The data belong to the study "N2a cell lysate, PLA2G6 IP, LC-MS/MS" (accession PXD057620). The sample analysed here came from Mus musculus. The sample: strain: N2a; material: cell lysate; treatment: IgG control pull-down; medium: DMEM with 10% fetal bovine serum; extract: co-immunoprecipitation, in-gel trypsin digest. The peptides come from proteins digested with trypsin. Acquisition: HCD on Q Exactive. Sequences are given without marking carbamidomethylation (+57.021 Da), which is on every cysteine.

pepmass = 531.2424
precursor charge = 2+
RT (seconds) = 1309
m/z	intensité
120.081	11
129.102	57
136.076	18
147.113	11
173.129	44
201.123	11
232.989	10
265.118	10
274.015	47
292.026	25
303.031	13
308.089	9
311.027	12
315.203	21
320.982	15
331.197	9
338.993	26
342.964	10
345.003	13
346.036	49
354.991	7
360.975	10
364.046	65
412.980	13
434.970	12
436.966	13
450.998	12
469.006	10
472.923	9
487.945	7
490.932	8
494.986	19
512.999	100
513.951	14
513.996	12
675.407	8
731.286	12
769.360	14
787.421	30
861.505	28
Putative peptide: YESLTDPSK with a sodium ion in place of a proton (+21.982 Da); the site is not settled
ID confidence: very low
Close rivals: none
Observed mass: 1060.470 Da
Labelled peaks:
- y(1)-18, 129.102
- immonium Y, 136.076
- y(1), 147.113
- a(2), 265.118
- y(3), 331.197
- b(6), 731.286
- y(7), 769.360